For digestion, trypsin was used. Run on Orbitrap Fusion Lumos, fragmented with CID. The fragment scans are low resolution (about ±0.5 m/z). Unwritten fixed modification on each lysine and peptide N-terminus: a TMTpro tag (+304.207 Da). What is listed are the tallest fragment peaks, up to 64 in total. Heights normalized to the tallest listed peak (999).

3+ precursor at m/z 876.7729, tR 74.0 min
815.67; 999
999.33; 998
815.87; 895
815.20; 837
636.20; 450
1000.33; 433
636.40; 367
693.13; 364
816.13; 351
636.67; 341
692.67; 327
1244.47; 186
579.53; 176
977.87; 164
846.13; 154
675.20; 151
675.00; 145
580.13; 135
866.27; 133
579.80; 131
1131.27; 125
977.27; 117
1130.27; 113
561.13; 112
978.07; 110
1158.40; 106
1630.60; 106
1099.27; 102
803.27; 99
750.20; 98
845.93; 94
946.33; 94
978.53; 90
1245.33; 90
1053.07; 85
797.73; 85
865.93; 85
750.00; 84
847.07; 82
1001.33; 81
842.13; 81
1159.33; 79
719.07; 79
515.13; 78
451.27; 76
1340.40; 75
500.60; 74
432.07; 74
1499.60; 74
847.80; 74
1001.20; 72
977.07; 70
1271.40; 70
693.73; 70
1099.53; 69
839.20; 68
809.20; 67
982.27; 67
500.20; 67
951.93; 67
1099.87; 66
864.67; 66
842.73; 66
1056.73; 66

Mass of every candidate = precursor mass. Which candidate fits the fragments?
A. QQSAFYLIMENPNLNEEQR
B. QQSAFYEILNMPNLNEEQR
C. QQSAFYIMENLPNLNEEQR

Option B, QQSAFYEILNMPNLNEEQR. Compare the matched b and y ions: 8 for A, 12 for B and 8 for C.

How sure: 99%
Annotated peaks:
y3	432.07
y5	675.20
y8	999.33
y8++	500.60
y9	1130.27
y10	1244.47
b5	866.27
b6++	515.13
b7	1158.40
b7++	579.80
b8	1271.40
b8++	636.20
b9++	693.13
b10++	750.20
b11++	815.67
b14++	977.87
b16++	1099.27
y11-NH3	1340.40
y15-H2O++	946.33
y4 or b2	561.13
y8 iso1	1000.33
b7 iso1	1159.33
y10 iso1	1245.33